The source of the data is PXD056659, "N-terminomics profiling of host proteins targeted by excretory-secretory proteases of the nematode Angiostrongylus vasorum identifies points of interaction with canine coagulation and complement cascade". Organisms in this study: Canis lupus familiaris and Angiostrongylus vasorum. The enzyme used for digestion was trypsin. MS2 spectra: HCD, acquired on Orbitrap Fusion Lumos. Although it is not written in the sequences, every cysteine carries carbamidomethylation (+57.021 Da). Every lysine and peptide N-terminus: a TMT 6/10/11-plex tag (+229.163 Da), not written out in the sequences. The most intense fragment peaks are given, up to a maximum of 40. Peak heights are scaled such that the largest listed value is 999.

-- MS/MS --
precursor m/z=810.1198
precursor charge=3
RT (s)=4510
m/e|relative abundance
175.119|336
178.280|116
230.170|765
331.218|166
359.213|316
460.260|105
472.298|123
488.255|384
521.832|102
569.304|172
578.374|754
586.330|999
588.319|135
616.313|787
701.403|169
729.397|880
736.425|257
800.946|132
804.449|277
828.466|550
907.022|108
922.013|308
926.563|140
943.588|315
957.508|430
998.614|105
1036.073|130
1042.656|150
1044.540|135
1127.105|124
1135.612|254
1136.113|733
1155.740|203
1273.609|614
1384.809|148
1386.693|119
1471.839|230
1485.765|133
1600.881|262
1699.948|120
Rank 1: EVQQ[Deamidated]VESGGELVKPGGSLR
Est. probability: 0.70
Runners-up: EVQ[Deamidated]QVESGGELVKPGGSLR 0.15
The fragments leave the site open.
Interpreted peaks for the first candidate: 175.119 (y1), 230.170 (intact tag), 331.218 (a1), 359.213 (b1), 472.298 (y7^2), 521.832 (y8^2), 578.374 (y9^2), 804.449 (parent-NH3^3), 922.013 (b13^2), 926.563 (y7-NH3), 943.588 (y7), 1042.656 (y8), 1155.740 (y9), 1273.609 (b10), 1386.693 (b11), 1485.765 (b12)